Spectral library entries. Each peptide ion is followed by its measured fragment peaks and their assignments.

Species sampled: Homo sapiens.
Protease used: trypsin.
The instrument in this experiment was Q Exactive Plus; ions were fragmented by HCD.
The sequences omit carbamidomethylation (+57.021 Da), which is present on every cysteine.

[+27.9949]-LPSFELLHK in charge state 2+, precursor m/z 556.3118
101.071[11]; 102.055[16] <E immonium>; 110.072[69] <H immonium>; 120.081[100] <F immonium>; 129.102[72] <y1-H2O>;
130.086[46] <y1-NH3>; 130.095[9]; 136.076[43]; 145.097[9]; 147.113[54] <y1>;
156.077[14]; 157.097[24] <internal-PS-CO>; 157.134[8]; 169.134[8]; 173.128[17];
175.119[68]; 183.113[9]; 185.092[22] <internal-PS>; 187.145[10]; 199.181[16];
201.123[46]; 215.139[18] <internal-EL-CO>; 228.219[9]; 229.119[20]; 239.138[30] <b2>;
243.134[10] <internal-EL>; 244.132[8]; 251.150[19] <internal-LH>; 260.197[10]; 266.161[37] <y2-H2O>;
270.144[15]; 277.117[12] <internal-FE>; 284.171[62] <y2>; 288.201[8]; 298.178[8] <a3>;
308.160[34] <b3-H2O>; 314.149[7]; 326.171[11] <b3>; 364.151[10] <internal-SFE>; 364.235[9] <internal-LLH>;
372.223[9]; 382.247[8]; 391.679[8]; 397.256[18] <y3>; 455.229[10] <b4-H2O>;
461.203[11] <internal-PSFE>; 477.236[9] <internal-SFEL>; 485.771[16] <y8++>; 486.270[20]; 494.295[8];
510.342[17] <y4>; 513.312[8]; 539.328[10]; 540.310[25]; 591.279[8];
602.282[8] <b5>; 639.381[19] <y5>; 687.370[13] <internal-PSFELL>; 727.381[11]; 770.372[10];
786.451[40] <y6>; 855.473[11] <y7-H2O>; 873.477[66] <y7>; 883.464[16]
Assignment confidence: highly likely

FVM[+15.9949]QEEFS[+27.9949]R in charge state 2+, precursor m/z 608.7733
101.072[11] <Q immonium>; 102.055[7] <E immonium>; 110.072[68]; 112.087[6] <R-NH3 immonium>; 120.081[100] <F immonium>;
127.087[5]; 129.103[38]; 130.087[13]; 136.076[30]; 143.118[5];
147.113[21]; 157.134[5]; 158.092[6] <y1-NH3>; 159.077[13]; 165.070[8];
166.086[8]; 173.129[5]; 175.119[22] <y1>; 183.113[7]; 185.165[8];
187.072[10]; 187.145[7]; 197.128[4]; 201.124[5]; 207.114[6];
215.139[17]; 219.149[66] <a2>; 232.141[16]; 247.111[7] <internal-VM[+15.9949]>; 247.144[18] <b2>;
276.101[7] <internal-M[+15.9949]Q>; 290.146[5] <y2>; 294.182[11]; 301.187[5]; 314.210[6];
391.209[5]; 394.179[7] <b3>; 394.254[7]; 437.215[9] <y3>; 453.702[8] <y7-CH4SO++>;
458.237[11] <b4-CH4SO>; 468.179[7]; 485.702[6] <y7++>; 503.234[6]; 520.253[5];
566.258[20] <y4>; 649.295[6]; 658.353[9]; 659.359[11]; 677.285[6] <y5-H2O>;
695.299[24] <y5>; 701.324[7]; 777.354[6]; 805.347[7] <y6-H2O>; 806.331[13] <y6-NH3>;
821.423[5]; 822.420[8]; 823.352[29] <y6>; 860.395[9]; 862.334[5];
863.340[5]; 879.365[6]; 906.397[51] <y7-CH4SO>; 970.394[22] <y7>
Assignment confidence: highly likely